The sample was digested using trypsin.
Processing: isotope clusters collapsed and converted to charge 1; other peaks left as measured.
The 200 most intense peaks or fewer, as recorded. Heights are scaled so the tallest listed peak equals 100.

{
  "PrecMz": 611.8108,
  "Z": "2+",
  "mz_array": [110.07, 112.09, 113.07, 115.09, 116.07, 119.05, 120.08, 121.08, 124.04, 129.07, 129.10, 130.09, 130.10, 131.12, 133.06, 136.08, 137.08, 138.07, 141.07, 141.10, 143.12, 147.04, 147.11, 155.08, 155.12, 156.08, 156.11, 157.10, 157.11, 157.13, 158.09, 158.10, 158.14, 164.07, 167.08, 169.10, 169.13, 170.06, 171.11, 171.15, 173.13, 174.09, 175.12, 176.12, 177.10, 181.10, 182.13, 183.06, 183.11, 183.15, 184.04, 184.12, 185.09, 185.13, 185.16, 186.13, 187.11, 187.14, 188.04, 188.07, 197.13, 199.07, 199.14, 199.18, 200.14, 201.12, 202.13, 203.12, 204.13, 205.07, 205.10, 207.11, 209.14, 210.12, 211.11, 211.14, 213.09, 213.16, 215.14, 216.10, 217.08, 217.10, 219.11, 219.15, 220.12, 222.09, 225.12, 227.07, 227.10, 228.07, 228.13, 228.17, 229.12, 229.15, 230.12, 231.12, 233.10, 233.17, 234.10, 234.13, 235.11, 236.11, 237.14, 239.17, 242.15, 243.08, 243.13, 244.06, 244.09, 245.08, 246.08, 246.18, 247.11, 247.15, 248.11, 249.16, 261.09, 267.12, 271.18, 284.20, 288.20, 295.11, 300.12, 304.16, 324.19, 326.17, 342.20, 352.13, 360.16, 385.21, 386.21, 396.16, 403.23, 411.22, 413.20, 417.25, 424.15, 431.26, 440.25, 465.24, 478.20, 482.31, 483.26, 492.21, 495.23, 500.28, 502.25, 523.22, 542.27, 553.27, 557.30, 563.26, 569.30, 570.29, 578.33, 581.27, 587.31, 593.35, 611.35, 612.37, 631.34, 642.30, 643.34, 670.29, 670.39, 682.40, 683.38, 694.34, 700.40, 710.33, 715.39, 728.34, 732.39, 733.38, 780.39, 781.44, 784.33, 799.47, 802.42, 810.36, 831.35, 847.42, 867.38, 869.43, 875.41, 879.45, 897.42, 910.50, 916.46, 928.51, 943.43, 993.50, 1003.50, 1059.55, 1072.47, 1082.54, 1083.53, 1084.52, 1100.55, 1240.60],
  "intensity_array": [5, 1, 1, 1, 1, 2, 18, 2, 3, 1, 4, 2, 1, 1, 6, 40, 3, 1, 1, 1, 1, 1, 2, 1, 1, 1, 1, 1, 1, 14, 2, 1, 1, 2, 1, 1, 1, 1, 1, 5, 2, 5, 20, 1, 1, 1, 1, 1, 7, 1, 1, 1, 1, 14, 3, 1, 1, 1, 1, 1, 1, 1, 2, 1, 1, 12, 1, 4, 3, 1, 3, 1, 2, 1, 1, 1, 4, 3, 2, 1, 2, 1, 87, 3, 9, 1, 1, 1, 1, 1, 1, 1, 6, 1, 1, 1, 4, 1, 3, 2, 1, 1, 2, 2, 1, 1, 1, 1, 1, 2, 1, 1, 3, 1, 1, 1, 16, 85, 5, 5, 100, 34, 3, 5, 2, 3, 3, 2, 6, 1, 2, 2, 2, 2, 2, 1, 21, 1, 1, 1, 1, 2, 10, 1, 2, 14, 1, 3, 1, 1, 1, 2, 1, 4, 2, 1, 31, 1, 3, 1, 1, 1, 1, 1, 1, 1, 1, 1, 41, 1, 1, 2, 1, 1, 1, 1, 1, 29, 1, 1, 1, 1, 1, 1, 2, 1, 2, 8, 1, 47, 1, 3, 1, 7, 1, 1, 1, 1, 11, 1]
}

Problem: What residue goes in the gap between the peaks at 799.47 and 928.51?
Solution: The residue mass of glutamate (E) is 129.04, which matches the gap of 129.04.

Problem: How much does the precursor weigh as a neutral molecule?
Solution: The m/z less the proton mass (1.00728), all multiplied by 2, is 1221.607 Da.

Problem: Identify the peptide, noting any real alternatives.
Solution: YMEVLSPDLR
Confidence: 0.99
Other possibilities: none

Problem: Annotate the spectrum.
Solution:
  175.12 y1
  288.20 y2
  403.23 y3
  500.28 y4
  587.31 y5
  700.40 y6
  799.47 y7
  928.51 y8
  1059.55 y9
  295.11 b2
  424.15 b3
  523.22 b4
  157.11 y1-H2O
  158.09 y1-NH3
  271.18 y2-NH3
  386.21 y3-NH3
  483.26 y4-NH3
  569.30 y5-H2O
  570.29 y5-NH3
  910.50 y8-H2O
  267.12 a2
  396.16 a3
  495.23 a4
  157.10 internal-SP-CO
  167.08 internal-SP-H2O
  173.13 internal-LS-CO
  183.11 internal-LS-H2O
  185.09 internal-SP
  185.16 internal-VL-CO
  201.12 internal-LS
  211.11 internal-EV-H2O
  213.09 internal-PD
  213.16 internal-VL
  229.12 internal-EV
  233.10 internal-ME-CO
  243.08 internal-ME-H2O
  261.09 internal-ME
  300.12 internal-SPD
  324.19 internal-EVL-H2O
  326.17 internal-PDL
  342.20 internal-EVL
  360.16 internal-MEV
  413.20 internal-LSPD
  112.09 immonium R-NH3
  136.08 immonium Y
  137.08 immonium Y M+1
  176.12 y1 M+1
  184.12 internal-LS-H2O M+1
  202.13 internal-LS M+1
  230.12 internal-EV M+1

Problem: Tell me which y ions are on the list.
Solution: y1, y2, y3, y4, y5, y6, y7, y8 and y9.